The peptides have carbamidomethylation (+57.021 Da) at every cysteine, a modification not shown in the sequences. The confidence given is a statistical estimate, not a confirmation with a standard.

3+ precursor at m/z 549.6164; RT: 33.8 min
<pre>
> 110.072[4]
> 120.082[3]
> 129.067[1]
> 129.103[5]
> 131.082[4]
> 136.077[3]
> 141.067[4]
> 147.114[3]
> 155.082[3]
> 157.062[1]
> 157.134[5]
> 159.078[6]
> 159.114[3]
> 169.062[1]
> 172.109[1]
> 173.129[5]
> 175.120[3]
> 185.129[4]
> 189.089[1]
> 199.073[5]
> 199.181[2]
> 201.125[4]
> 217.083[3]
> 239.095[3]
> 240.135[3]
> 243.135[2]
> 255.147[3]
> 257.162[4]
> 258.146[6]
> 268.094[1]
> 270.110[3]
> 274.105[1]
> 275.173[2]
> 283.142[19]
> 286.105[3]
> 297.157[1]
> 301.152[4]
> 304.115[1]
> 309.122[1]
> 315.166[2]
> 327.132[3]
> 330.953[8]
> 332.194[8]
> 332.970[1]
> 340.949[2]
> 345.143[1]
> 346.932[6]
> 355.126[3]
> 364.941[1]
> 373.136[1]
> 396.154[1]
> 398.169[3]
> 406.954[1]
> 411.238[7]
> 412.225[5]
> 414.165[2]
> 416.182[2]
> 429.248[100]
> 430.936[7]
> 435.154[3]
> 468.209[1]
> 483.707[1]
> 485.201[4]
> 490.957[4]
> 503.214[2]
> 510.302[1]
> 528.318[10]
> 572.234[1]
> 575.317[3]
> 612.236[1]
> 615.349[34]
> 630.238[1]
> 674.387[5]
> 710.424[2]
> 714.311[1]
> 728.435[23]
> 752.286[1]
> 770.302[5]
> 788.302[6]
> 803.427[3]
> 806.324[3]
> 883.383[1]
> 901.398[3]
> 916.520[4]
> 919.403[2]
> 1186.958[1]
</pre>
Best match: ASEGASSESLLSVPGQK - 0.99
Modified residues: none
Chemical formula: C68H115N19O28
Bond coverage: 12 of 16
Protein's organism: Homo sapiens
Stretches of unproven order: A1-S2, E3-G4, S7-S9
Matched peaks: y1 +K at 147.114, y2 +Q at 275.173, y3 +G at 332.194, y4 +P at 429.248, y5 +V at 528.318, y6 +S at 615.349, y7 +L at 728.435, b2 +AS at 159.078, b4 +EG at 345.143, b5 +A at 416.182, b6 +S at 503.214, b9 +SES at 806.324, b10 +L at 919.403, y1-H2O at 129.103, y2-H2O at 257.162, y2-NH3 at 258.146, y3-NH3 at 315.166, y4-H2O at 411.238, y4-NH3 at 412.225, y7-H2O at 710.424, b2-H2O at 141.067, b3-H2O at 270.110, b4-H2O at 327.132, b5-H2O at 398.169, b6-H2O at 485.201, b7-H2O at 572.234, b10-H2O at 901.398, a2 at 131.082, internal GA at 129.067, internal PG at 155.082, internal SL-CO at 173.129, internal SE-CO at 189.089, internal SE-H2O at 199.073, internal SL at 201.125, internal SE at 217.083, internal SEG at 274.105, internal PGQ at 283.142, internal SSE-H2O at 286.105, internal SSE at 304.115

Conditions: Organism of origin: Homo sapiens. Peptides were generated by digestion with trypsin. Fragmented by HCD.